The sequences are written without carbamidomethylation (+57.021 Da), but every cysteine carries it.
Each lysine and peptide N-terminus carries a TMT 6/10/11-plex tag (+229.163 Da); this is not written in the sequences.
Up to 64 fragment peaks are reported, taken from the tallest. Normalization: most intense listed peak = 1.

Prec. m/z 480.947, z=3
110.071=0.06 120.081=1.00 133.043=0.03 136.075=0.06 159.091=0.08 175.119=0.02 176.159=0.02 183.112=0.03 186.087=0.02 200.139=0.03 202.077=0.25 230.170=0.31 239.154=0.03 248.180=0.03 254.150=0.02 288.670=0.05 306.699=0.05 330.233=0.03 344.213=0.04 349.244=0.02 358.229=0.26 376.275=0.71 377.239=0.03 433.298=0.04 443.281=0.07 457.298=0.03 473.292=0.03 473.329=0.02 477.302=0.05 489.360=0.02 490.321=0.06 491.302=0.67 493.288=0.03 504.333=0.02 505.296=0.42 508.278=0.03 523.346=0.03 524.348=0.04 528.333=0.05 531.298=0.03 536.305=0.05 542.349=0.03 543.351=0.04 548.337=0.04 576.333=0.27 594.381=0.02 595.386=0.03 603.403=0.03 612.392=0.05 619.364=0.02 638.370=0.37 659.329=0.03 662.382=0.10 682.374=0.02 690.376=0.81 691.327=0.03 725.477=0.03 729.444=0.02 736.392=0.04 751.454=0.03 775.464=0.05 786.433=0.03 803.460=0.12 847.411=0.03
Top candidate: QFANLFDK
Conf.: 99%
Mods: only the fixed ones; Chemical formula: C62[13C]8H107N13[15N]2O17; Intensity explained: 75%; Measured neutral mass: 1439.819 Da; Residues whose order the peaks leave open: none
Fragment matches:
110.071=0.06(n/a) 120.081=1.00(imm(F)) 133.043=0.03(n/a) 136.075=0.06(n/a) 159.091=0.08(n/a) 175.119=0.02(n/a) 176.159=0.02(n/a) 183.112=0.03(n/a) 186.087=0.02(internal AN) 200.139=0.03(n/a) 202.077=0.25(n/a) 230.170=0.31(whole tag) 239.154=0.03(n/a) 248.180=0.03(n/a) 254.150=0.02(n/a) 288.670=0.05(n/a) 306.699=0.05(n/a) 330.233=0.03(a1) 344.213=0.04(n/a) 349.244=0.02(n/a) 358.229=0.26(b1) 376.275=0.71(y1) 377.239=0.03(n/a) 433.298=0.04(n/a) 443.281=0.07(n/a) 457.298=0.03(n/a) 473.292=0.03(y2-H2O) 473.329=0.02(n/a) 477.302=0.05(a2) 489.360=0.02(n/a) 490.321=0.06(n/a) 491.302=0.67(y2) 493.288=0.03(n/a) 504.333=0.02(n/a) 505.296=0.42(b2) 508.278=0.03(n/a) 523.346=0.03(n/a) 524.348=0.04(n/a) 528.333=0.05(n/a) 531.298=0.03(n/a) 536.305=0.05(n/a) 542.349=0.03(n/a) 543.351=0.04(n/a) 548.337=0.04(a3) 576.333=0.27(b3) 594.381=0.02(n/a) 595.386=0.03(n/a) 603.403=0.03(n/a) 612.392=0.05(n/a) 619.364=0.02(n/a) 638.370=0.37(y3) 659.329=0.03(n/a) 662.382=0.10(a4) 682.374=0.02(n/a) 690.376=0.81(b4) 691.327=0.03(n/a) 725.477=0.03(n/a) 729.444=0.02(n/a) 736.392=0.04(n/a) 751.454=0.03(y4) 775.464=0.05(a5) 786.433=0.03(b5-NH3) 803.460=0.12(b5) 847.411=0.03(n/a)

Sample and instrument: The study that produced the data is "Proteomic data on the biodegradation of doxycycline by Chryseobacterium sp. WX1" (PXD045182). Derived from Chryseobacterium sp. P567. Protease for the digest: trypsin. The measurements used Orbitrap Exploris 480 as the mass spectrometer and HCD for fragmentation.